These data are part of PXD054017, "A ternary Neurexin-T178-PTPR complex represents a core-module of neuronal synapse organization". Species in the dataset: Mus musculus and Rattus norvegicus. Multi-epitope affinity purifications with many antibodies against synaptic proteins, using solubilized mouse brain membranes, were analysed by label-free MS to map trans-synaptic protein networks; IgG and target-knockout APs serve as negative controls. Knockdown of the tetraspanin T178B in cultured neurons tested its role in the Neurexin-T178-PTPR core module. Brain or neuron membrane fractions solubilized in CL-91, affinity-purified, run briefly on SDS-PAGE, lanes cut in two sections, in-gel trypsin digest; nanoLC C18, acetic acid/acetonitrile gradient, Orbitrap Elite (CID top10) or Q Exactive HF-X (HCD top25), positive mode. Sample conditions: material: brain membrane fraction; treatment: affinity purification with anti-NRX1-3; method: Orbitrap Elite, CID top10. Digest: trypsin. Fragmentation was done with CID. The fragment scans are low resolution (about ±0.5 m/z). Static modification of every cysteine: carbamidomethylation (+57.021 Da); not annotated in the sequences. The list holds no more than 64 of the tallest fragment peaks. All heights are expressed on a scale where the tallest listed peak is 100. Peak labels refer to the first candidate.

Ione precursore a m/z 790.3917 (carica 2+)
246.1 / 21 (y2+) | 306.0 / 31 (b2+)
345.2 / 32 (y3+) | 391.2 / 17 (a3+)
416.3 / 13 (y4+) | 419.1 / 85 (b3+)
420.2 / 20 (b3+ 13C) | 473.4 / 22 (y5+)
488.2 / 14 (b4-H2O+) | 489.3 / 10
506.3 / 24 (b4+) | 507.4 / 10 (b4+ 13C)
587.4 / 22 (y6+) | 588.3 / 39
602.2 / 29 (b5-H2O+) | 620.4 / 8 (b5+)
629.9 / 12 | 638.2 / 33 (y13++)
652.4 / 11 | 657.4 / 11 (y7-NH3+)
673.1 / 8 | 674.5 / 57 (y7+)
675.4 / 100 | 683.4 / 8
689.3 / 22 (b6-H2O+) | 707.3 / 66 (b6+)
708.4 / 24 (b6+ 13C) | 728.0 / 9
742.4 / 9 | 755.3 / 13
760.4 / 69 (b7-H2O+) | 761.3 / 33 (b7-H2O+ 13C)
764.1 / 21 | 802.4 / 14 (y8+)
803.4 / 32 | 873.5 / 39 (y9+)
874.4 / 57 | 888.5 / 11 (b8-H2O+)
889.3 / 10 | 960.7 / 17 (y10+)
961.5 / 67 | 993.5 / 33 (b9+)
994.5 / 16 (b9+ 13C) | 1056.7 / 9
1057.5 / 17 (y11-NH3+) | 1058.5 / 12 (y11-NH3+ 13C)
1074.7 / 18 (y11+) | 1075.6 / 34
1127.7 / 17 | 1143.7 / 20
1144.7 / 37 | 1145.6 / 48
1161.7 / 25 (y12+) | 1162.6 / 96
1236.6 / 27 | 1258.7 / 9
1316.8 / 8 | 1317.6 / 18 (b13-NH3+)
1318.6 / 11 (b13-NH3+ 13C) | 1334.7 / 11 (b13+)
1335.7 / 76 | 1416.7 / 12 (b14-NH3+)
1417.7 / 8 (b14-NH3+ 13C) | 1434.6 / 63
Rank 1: [+27.9949]-NYISNSAQSNGAVVK
Match probability: 85%
Molecular formula: C66H106N20O25
Measured neutral mass: 1578.769 Da
Order not shown by the fragments: N1-Y2, V14-K15